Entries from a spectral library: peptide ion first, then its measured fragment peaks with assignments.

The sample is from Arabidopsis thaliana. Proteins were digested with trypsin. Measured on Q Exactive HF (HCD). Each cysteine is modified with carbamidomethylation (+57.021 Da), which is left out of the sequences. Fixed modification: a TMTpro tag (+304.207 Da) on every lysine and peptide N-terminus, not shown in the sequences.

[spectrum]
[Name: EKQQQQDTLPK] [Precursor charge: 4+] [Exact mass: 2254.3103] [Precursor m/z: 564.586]
|| m/e || height [%] || label ||
|| 101.07 || 11 || Q immonium ||
|| 110.07 || 11 ||  ||
|| 175.12 || 31 ||  ||
|| 230.17 || 42 ||  ||
|| 232.18 || 12 ||  ||
|| 251.65 || 11 ||  ||
|| 274.69 || 18 || y2++ ||
|| 305.21 || 28 || intact tag ||
|| 312.18 || 100 ||  ||
|| 325.17 || 18 ||  ||
|| 334.17 || 11 ||  ||
|| 388.29 || 18 ||  ||
|| 419.26 || 15 ||  ||
|| 433.78 || 33 || b2++ ||
|| 434.26 || 31 || b1 ||
|| 451.32 || 61 || y1 ||
|| 476.28 || 13 ||  ||
|| 497.81 || 32 || b3++ ||
|| 502.29 || 25 ||  ||
|| 520.31 || 43 ||  ||
|| 548.38 || 65 || y2 ||
|| 561.84 || 24 || b4++ ||
|| 599.29 || 27 ||  ||
|| 603.34 || 17 ||  ||
|| 625.87 || 12 || b5++ ||
|| 667.34 || 62 ||  ||
|| 675.40 || 10 ||  ||
|| 676.40 || 19 ||  ||
|| 693.47 || 11 ||  ||
|| 698.36 || 11 ||  ||
|| 716.43 || 11 ||  ||
|| 780.42 || 29 ||  ||
|| 812.40 || 41 ||  ||
|| 897.55 || 11 ||  ||
|| 966.58 || 19 ||  ||
|| 967.58 || 36 ||  ||
|| 968.58 || 39 ||  ||
|| 969.59 || 49 ||  ||
|| 970.59 || 72 ||  ||
|| 971.59 || 85 ||  ||
Confidence: 99%

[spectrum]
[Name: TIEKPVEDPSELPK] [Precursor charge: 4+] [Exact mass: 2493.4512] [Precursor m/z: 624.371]
|| m/e || height [%] || label ||
|| 102.06 || 9 || E immonium ||
|| 120.08 || 5 ||  ||
|| 157.10 || 3 || PS-CO internal ||
|| 167.08 || 10 || PS-H2O internal ||
|| 169.13 || 7 || PV-CO internal ||
|| 185.09 || 6 || PS internal ||
|| 197.13 || 5 || PV internal ||
|| 230.17 || 12 ||  ||
|| 274.69 || 35 || y2++ ||
|| 282.11 || 4 ||  ||
|| 296.12 || 7 || PSE-H2O internal ||
|| 305.21 || 12 || intact tag ||
|| 314.13 || 5 || PSE internal ||
|| 326.17 || 3 || PVE internal ||
|| 388.29 || 11 ||  ||
|| 406.26 || 8 || b1 ||
|| 441.20 || 11 || PVED internal ||
|| 451.32 || 34 || y1 ||
|| 491.32 || 3 ||  ||
|| 519.35 || 6 || b2 ||
|| 526.85 || 6 ||  ||
|| 540.35 || 5 ||  ||
|| 540.85 || 51 || b4++ ||
|| 547.37 || 6 ||  ||
|| 548.37 || 100 || y2 ||
|| 638.91 || 12 || b6++ ||
|| 648.39 || 8 || b3 ||
|| 661.46 || 4 || y3 ||
|| 703.43 || 13 || b7++ ||
|| 734.40 || 4 ||  ||
|| 760.44 || 4 ||  ||
|| 760.94 || 40 || b8++ ||
|| 843.98 || 5 || b10-H2O++ ||
|| 852.99 || 3 || b10++ ||
|| 917.51 || 4 || b11++ ||
|| 924.57 || 3 ||  ||
|| 925.57 || 5 ||  ||
|| 1364.76 || 3 ||  ||
|| 1365.76 || 5 ||  ||
|| 1366.76 || 5 ||  ||
Confidence: 99%

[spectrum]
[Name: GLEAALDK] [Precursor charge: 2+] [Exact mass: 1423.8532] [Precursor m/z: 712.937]
|| m/e || height [%] || label ||
|| 101.07 || 17 ||  ||
|| 102.06 || 15 || E immonium ||
|| 110.07 || 16 ||  ||
|| 112.09 || 12 ||  ||
|| 120.08 || 13 ||  ||
|| 158.09 || 14 ||  ||
|| 175.12 || 56 ||  ||
|| 230.17 || 69 ||  ||
|| 232.18 || 17 ||  ||
|| 305.21 || 65 || intact tag ||
|| 355.16 || 18 ||  ||
|| 362.24 || 21 || b1 ||
|| 376.29 || 17 ||  ||
|| 388.29 || 32 ||  ||
|| 404.28 || 25 ||  ||
|| 418.30 || 20 ||  ||
|| 451.32 || 100 || y1 ||
|| 475.32 || 25 || b2 ||
|| 502.28 || 17 ||  ||
|| 538.35 || 23 ||  ||
|| 566.35 || 20 || y2 ||
|| 604.36 || 34 || b3 ||
|| 675.40 || 26 || b4 ||
|| 679.43 || 14 || y3 ||
|| 705.35 || 11 ||  ||
|| 706.35 || 17 ||  ||
|| 718.45 || 14 || a5 ||
|| 746.44 || 30 || b5 ||
|| 750.47 || 12 || y4 ||
|| 859.52 || 14 || b6 ||
|| 953.45 || 13 ||  ||
|| 971.46 || 11 ||  ||
|| 974.55 || 19 || b7 ||
|| 1020.52 || 22 ||  ||
|| 1263.66 || 38 ||  ||
|| 1265.67 || 39 ||  ||
|| 1266.67 || 57 ||  ||
|| 1267.67 || 67 ||  ||
|| 1268.71 || 68 ||  ||
|| 1270.73 || 19 ||  ||
Confidence: 99%